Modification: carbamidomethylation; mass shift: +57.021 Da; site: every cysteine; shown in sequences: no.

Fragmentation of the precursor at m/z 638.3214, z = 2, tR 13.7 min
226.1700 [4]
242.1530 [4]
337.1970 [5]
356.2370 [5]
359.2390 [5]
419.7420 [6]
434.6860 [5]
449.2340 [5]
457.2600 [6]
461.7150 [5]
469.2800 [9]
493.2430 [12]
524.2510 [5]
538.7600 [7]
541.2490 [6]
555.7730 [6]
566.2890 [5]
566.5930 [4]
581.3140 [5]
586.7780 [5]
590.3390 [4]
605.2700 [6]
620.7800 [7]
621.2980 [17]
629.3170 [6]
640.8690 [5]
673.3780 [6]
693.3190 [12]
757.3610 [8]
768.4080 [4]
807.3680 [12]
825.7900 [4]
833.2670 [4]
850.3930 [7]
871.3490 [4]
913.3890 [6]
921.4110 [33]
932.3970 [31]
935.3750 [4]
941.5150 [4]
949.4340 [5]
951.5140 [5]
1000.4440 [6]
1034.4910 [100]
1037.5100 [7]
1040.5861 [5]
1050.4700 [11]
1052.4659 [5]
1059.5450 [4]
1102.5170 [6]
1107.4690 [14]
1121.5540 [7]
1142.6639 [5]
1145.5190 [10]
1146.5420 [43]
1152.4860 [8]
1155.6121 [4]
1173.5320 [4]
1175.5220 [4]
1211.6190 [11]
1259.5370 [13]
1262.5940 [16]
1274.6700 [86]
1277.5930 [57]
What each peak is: 1034.4910 (y9), 921.4110 (y8), 493.2430 (y4), 807.3680 (y7), 693.3190 (y6), 1145.5190 (y10-NH3), 469.2800 (b4), 605.2700 (y5-NH3), 629.3170 (precursor-H2O^2+), 566.2890 (b5-NH3), 242.1530 (b2)
Potential peptides:
1. IQINNAENTMK, probability 99%
Error: -0.5 ppm
Matched intensity: 28%
Bonds covered: 5 of 10
Protein's organism: Homo sapiens
Measured neutral mass: 1274.628 Da
Order taken from the database: I1-Q2, A6-E7, N8-K11

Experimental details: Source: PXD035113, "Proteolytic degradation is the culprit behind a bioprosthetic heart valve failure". The sample analysed here came from Homo sapiens. The proteins had been digested by trypsin. MS/MS acquired on maXis.